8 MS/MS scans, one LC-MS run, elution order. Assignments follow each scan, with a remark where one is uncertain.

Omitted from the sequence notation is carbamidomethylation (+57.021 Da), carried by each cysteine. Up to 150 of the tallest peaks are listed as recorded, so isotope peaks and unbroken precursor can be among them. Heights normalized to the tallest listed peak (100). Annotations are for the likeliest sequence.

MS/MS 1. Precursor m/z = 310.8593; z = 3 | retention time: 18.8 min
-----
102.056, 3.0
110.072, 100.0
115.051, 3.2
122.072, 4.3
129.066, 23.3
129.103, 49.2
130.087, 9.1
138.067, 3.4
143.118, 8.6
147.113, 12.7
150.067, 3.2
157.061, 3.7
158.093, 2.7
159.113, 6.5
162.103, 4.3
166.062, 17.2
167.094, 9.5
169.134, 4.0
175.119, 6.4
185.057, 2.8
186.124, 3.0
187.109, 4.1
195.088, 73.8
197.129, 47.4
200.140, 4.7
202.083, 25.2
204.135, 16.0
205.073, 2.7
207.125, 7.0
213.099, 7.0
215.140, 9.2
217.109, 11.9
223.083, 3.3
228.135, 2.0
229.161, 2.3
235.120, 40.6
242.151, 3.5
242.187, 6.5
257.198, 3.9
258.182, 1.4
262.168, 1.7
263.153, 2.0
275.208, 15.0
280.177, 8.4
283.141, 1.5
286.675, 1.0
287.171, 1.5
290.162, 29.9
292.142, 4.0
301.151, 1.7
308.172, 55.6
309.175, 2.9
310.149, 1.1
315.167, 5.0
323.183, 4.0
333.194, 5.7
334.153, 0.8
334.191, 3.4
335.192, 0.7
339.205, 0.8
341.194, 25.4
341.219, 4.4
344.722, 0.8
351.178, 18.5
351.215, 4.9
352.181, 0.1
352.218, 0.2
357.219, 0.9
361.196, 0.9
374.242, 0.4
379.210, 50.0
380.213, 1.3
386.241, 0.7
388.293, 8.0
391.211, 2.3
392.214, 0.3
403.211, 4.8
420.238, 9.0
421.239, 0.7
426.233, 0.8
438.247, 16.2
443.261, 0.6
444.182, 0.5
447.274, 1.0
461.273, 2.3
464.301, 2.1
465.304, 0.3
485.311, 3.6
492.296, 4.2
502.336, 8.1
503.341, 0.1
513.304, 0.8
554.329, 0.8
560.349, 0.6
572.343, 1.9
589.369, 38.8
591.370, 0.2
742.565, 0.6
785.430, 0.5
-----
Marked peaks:
y1	147.113
y2	275.208
y3	388.293
y4	502.336
y5	589.369
y5+++	197.129
y6++	344.722
y1-H2O	129.103
y1-NH3	130.087
y2-H2O	257.198
y2-NH3	258.182
y4-NH3	485.311
y5-NH3	572.343
y5-NH3++	286.675
a1	102.056
a2	215.140
y4 M+1	503.341
Interpretation: EIVSNIKK (0.90)
Monoisotopic mass: 929.5546 Da; Backbone bonds with an ion: 6 of 7; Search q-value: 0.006; Precursor neutral mass: 929.556 Da
Probably co-isolated: HGIAIPHGK (3+), giving b2 195.088, y2 204.135, b3 308.172, y3 341.194, b4 379.210, y4 438.247, b5 492.296

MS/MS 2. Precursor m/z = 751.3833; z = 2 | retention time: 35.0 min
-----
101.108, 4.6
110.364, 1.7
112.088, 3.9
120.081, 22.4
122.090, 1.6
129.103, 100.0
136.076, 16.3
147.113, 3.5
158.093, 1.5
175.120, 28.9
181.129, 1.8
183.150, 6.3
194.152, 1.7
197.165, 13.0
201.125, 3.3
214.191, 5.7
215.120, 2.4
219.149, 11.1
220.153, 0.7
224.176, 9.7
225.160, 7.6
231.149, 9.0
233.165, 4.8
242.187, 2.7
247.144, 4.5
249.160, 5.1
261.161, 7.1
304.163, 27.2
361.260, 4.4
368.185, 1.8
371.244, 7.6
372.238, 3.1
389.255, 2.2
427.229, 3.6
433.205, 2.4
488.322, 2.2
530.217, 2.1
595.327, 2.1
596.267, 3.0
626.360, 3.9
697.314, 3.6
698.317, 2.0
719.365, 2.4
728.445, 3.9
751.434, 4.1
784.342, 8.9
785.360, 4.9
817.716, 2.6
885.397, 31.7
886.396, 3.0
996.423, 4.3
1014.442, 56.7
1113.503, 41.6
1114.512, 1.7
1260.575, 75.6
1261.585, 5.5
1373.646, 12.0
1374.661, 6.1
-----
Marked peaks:
y1	175.120
y2	304.163
y3	433.205
y4	596.267
y5	697.314
y6	784.342
y7	885.397
y8	1014.442
y9	1113.503
y10	1260.575
y11	1373.646
b2	242.187
b3	389.255
b4	488.322
y1-NH3	158.093
y8-H2O	996.423
b2-H2O	224.176
b2-NH3	225.160
b3-H2O	371.244
a1	101.108
a2	214.191
a3	361.260
int FV-CO	219.149
int LF-CO	233.165
int FV	247.144
int LF	261.161
immonium R-NH3	112.088
immonium F	120.081
immonium Y	136.076
int FV-CO M+1	220.153
y5 M+1	698.317
y7 M+1	886.396
y9 M+1	1114.512
y10 M+1	1261.585
y11 M+1	1374.661
Interpretation: KLFVETSTYEER (0.99)
Monoisotopic mass: 1500.7460 Da; Backbone bonds with an ion: 11 of 11; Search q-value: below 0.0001; Precursor neutral mass: 1500.752 Da

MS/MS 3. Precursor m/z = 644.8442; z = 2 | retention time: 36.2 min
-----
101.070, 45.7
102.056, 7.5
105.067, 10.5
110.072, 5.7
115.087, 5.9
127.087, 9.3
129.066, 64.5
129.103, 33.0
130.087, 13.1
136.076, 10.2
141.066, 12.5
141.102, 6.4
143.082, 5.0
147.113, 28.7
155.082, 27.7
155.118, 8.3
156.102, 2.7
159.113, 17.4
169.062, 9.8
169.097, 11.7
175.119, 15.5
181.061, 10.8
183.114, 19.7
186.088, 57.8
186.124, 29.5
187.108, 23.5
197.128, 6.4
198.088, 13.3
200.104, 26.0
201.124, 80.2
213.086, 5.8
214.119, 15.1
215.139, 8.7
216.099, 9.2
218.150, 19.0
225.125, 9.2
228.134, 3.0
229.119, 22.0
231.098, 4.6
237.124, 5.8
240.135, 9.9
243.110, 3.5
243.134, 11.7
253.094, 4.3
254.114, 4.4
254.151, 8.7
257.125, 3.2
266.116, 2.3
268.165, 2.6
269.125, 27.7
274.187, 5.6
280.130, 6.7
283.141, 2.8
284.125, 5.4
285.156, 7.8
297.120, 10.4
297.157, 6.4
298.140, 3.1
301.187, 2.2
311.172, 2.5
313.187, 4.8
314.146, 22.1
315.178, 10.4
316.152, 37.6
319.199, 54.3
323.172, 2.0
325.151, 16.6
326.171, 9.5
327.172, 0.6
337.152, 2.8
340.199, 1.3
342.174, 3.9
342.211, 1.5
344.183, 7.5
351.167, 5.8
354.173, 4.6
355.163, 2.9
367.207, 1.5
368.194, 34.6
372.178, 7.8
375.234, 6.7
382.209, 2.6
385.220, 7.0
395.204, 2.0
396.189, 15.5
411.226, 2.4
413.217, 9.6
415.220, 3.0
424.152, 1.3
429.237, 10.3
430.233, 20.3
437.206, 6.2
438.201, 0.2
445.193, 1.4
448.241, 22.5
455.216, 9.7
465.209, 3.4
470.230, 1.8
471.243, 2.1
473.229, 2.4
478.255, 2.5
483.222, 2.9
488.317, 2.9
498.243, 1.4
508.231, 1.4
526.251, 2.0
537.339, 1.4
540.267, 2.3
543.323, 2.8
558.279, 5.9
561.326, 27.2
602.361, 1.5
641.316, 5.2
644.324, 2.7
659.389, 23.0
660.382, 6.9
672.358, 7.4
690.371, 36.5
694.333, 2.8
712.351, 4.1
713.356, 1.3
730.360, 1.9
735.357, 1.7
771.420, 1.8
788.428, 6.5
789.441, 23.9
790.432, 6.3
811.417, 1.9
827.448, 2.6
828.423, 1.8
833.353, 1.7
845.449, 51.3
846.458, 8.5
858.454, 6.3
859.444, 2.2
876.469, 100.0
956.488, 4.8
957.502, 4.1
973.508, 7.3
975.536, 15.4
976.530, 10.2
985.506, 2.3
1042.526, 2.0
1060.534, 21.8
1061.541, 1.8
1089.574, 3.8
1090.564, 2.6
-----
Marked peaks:
y1	147.113
y2	218.150
y3	319.199
y4	448.241
y5	561.326
y6	690.371
y7	789.441
y8	876.469
y9	975.536
y10	1089.574
b2	129.066
b3	200.104
b4	314.146
b5	413.217
y1-H2O	129.103
y1-NH3	130.087
y2-NH3	201.124
y3-H2O	301.187
y4-H2O	430.233
y6-H2O	672.358
y7-H2O	771.420
y8-H2O	858.454
y8-NH3	859.444
b4-NH3	297.120
b5-H2O	395.204
b5-NH3	396.189
b6-NH3	483.222
a2	101.070
a5	385.220
int AA-CO	115.087
int AA	143.082
int VS-CO	159.113
int VS-H2O	169.097
int AN	186.088
int NV-CO	186.124
int VS	187.108
int ET-H2O	213.086
int NV	214.119
int EL-CO	215.139
int EL-H2O	225.125
int ET	231.098
int EL	243.134
int AAN	257.125
int ANV	285.156
int LET-H2O	326.171
int LET	344.183
int ELE	372.178
int VSVE	415.220
int SVEL	429.237
int VELE	471.243
int ELET	473.229
immonium E	102.056
int LET-H2O M+1	327.172
Interpretation: GAANVSVELETAK (0.99)
Monoisotopic mass: 1287.6670 Da; Backbone bonds with an ion: 11 of 12; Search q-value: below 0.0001; Precursor neutral mass: 1287.674 Da
Probably co-isolated: DISQGEGNLTVR (2+), giving y1 175.119, b2 229.119, y2 274.187, b3 316.152, y3 375.234, y4 488.317, y5 602.361, y6 659.389, y7 788.428, y8 845.449, y9 973.508, y10 1060.534

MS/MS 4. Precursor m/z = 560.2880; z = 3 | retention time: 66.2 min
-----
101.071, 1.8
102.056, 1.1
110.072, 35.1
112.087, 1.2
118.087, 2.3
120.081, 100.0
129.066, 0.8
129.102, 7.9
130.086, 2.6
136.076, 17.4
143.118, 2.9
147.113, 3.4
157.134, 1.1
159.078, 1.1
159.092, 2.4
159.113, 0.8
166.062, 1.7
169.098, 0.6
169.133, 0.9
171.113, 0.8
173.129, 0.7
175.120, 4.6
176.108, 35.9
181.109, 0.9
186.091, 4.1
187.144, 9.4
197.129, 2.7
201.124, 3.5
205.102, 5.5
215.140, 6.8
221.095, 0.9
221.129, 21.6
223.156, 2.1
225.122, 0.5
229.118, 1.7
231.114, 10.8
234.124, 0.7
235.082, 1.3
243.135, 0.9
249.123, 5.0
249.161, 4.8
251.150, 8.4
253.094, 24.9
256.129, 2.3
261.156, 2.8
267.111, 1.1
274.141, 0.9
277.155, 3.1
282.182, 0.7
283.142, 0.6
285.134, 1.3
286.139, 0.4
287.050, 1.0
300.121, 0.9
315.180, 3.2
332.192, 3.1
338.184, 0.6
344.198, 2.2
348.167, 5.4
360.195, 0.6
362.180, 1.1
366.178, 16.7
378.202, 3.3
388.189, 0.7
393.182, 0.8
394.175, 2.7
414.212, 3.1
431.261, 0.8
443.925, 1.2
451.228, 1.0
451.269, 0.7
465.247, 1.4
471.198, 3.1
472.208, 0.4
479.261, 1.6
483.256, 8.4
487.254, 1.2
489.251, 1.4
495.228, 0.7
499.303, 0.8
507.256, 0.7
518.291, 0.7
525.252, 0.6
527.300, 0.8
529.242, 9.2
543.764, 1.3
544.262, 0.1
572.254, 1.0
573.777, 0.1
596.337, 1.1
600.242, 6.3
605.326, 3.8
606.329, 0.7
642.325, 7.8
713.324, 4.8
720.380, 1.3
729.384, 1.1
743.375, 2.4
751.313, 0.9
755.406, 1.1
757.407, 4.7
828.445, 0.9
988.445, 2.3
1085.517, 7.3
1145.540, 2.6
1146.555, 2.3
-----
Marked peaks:
y1	147.113
y2	261.156
y3	332.192
y4	431.261
y5	518.291
y6	605.326
b4	471.198
b5	600.242
b6	713.324
y1-H2O	129.102
y1-NH3	130.086
a2	159.078
int SSV-H2O	256.129
int SSV	274.141
immonium E	102.056
immonium H	110.072
immonium F	120.081
y6 M+1	606.329
Interpretation: DAFHELFTLSSVANK (0.99)
Monoisotopic mass: 1677.8362 Da; Backbone bonds with an ion: 9 of 14; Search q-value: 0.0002; Precursor neutral mass: 1677.842 Da

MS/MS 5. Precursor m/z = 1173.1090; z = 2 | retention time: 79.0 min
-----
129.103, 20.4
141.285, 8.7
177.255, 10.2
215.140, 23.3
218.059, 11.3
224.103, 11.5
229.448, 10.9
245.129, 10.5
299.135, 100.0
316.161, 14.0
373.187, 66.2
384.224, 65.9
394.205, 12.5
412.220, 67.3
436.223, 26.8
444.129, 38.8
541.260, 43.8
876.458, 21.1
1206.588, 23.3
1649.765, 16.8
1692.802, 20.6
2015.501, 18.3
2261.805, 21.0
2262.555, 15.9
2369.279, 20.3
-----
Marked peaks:
y4	436.223
y8	876.458
y11	1206.588
b6	541.260
y1-H2O	129.103
a2	215.140
Interpretation: EIPSGGLPFQIGCIVQNVGTMK (0.60)
Precursor neutral mass: 2344.203 Da

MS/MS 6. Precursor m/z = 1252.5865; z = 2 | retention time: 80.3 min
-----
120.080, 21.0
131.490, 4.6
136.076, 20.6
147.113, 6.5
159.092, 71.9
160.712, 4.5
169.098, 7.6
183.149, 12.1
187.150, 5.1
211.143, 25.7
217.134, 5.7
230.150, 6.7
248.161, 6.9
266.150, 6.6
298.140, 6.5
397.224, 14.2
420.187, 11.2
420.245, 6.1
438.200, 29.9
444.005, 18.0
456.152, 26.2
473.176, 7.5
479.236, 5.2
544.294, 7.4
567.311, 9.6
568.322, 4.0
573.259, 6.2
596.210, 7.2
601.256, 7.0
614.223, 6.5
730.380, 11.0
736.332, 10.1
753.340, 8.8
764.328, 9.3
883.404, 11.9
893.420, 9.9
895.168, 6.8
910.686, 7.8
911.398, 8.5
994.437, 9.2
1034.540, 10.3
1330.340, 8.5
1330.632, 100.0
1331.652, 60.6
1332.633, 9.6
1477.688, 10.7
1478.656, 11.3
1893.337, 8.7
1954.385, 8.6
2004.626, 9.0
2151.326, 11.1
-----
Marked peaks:
y1	147.113
y2	248.161
y4	420.245
y5	567.311
y6	730.380
y12	1330.632
y13	1477.688
y2-H2O	230.150
b6-NH3	614.223
int PA	169.098
int PL-CO	183.149
int PL	211.143
int PPA	266.150
int PLW	397.224
int PPAGD	438.200
int WNGD	473.176
int PLWF	544.294
immonium F	120.080
immonium Y	136.076
immonium W	159.092
Interpretation: GTWNGDPLWFPPAGDYYFTATK (0.90)
Monoisotopic mass: 2503.1485 Da; Backbone bonds with an ion: 7 of 21; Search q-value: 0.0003; Precursor neutral mass: 2503.158 Da

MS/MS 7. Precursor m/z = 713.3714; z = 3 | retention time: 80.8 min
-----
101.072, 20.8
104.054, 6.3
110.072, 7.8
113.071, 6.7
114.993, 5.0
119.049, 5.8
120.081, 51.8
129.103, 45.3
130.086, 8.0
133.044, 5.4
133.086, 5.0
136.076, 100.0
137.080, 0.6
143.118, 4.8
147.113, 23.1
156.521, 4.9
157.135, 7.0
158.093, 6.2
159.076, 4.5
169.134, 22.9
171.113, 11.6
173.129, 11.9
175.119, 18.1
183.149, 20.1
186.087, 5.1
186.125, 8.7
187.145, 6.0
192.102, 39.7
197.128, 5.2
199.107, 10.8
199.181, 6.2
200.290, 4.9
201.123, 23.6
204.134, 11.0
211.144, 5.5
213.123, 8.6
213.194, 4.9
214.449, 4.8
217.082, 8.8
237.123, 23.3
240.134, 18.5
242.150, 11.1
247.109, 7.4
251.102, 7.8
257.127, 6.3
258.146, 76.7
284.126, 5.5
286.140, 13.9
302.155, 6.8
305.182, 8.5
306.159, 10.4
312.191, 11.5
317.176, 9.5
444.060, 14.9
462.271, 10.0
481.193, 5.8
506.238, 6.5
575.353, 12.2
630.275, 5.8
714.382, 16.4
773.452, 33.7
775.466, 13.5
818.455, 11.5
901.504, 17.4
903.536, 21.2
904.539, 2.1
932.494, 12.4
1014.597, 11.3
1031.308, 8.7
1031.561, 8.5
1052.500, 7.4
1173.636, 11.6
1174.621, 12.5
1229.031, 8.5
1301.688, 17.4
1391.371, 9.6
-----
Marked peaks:
y1	175.119
y2	306.159
y4	506.238
y7	818.455
y8	932.494
y11	1173.636
y12	1301.688
b4	481.193
y1-NH3	158.093
b2-H2O	247.109
a2	237.123
int VSA-H2O	240.134
int GAL	242.150
int QGA	257.127
int VSA	258.146
immonium Q	101.072
immonium M	104.054
immonium Y	136.076
immonium Y M+1	137.080
Interpretation: YTTDVSAVQGALNALKAEMR (0.90)
Monoisotopic mass: 2137.0838 Da; Backbone bonds with an ion: 8 of 19; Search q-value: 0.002; Precursor neutral mass: 2137.092 Da

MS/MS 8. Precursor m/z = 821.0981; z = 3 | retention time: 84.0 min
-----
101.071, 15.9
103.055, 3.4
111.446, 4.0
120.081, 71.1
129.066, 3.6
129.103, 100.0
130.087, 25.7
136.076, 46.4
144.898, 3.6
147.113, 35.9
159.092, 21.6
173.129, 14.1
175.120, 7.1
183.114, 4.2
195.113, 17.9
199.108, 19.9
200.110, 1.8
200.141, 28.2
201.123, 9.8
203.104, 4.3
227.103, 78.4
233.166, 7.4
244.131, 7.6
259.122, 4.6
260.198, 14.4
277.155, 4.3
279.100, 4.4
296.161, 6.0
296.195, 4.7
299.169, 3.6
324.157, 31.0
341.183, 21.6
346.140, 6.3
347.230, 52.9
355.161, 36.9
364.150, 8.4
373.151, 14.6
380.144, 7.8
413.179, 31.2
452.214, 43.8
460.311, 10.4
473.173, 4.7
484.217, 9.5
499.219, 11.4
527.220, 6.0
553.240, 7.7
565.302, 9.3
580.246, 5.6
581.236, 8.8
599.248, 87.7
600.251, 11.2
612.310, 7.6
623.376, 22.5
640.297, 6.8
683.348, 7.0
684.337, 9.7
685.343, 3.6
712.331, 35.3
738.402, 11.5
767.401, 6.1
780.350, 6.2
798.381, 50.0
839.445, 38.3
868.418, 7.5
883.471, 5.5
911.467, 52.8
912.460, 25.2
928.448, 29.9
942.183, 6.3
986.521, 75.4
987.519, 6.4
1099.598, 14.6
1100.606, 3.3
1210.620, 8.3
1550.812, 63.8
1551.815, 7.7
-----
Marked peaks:
y1	147.113
y2	260.198
y3	347.230
y4	460.311
y5	623.376
y6	738.402
y7	839.445
y8	986.521
y9	1099.598
y13	1550.812
b2	200.141
b5	612.310
b6	683.348
b7	798.381
b8	911.467
y1-H2O	129.103
y1-NH3	130.087
y10-NH3	1210.620
y13-NH3++	767.401
b2-NH3	183.114
a8	883.471
int IS-CO	173.129
int PP	195.113
int PE-CO	199.108
int IS	201.123
int PE	227.103
int YI	277.155
int DY	279.100
int PPE	324.157
int FTD-H2O	346.140
int PEQ	355.161
int FTD	364.150
int WAD	373.151
int TDY	380.144
int PPEQ	452.214
int PEWA	484.217
int PPEQL	565.302
int PEWAD	599.248
int PEWADI	712.331
immonium Q	101.071
immonium F	120.081
immonium Y	136.076
immonium W	159.092
int PE-CO M+1	200.110
int PEWAD M+1	600.251
y8 M+1	987.519
y9 M+1	1100.606
y13 M+1	1551.815
Interpretation: AKPEWADIPPEQLFTDYISLK (0.99)
Monoisotopic mass: 2460.2577 Da; Backbone bonds with an ion: 14 of 20; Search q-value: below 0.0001; Precursor neutral mass: 2460.272 Da

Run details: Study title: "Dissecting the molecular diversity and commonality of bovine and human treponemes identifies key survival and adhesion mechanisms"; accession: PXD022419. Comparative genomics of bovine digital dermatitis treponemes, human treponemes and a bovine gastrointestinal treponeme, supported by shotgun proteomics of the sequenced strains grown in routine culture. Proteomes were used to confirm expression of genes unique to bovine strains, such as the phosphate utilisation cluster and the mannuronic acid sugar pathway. The proteins underwent trypsin digestion. Tandem mass spectra were obtained on Q Exactive.